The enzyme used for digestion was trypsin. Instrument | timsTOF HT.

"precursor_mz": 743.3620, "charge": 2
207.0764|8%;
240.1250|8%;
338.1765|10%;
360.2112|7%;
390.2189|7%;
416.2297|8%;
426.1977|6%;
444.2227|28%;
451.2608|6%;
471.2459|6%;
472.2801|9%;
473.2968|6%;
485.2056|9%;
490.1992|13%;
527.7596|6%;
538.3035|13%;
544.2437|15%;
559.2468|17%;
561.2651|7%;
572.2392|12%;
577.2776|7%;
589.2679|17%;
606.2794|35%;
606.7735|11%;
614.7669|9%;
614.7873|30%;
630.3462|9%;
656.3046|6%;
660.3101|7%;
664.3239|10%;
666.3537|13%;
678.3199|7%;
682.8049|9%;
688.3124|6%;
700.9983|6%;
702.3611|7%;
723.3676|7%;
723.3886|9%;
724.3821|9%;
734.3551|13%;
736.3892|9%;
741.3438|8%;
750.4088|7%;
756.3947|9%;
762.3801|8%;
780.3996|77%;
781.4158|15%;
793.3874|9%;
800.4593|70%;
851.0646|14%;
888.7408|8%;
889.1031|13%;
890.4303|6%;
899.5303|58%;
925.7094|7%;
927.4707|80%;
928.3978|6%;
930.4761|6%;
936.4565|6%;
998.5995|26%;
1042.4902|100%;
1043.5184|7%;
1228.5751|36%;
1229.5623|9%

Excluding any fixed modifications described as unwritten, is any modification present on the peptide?
Negative.

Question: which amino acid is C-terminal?
Arginine, i.e. R.

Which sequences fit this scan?
1. GTVWDFGGQSIYR	99%

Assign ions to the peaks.
338.1765 y2+ | 416.2297 a4+ | 444.2227 b4+ | 451.2608 y3+ | 538.3035 y4+ | 559.2468 b5+ | 606.2794 y10-NH3++ | 614.7873 y10++ | 664.3239 y11++ | 666.3537 y5+ | 688.3124 b6-H2O+ | 723.3886 y6+ | 734.3551 precursor-H2O++ | 762.3801 y7-H2O+ | 780.3996 y7+ | 927.4707 y8+ | 1042.4902 y9+ | 1228.5751 y10+

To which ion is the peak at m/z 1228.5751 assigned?
The signal at m/z 1228.5751 is annotated y10+: the last 10 residues (WDFGGQSIYR), charge 1+.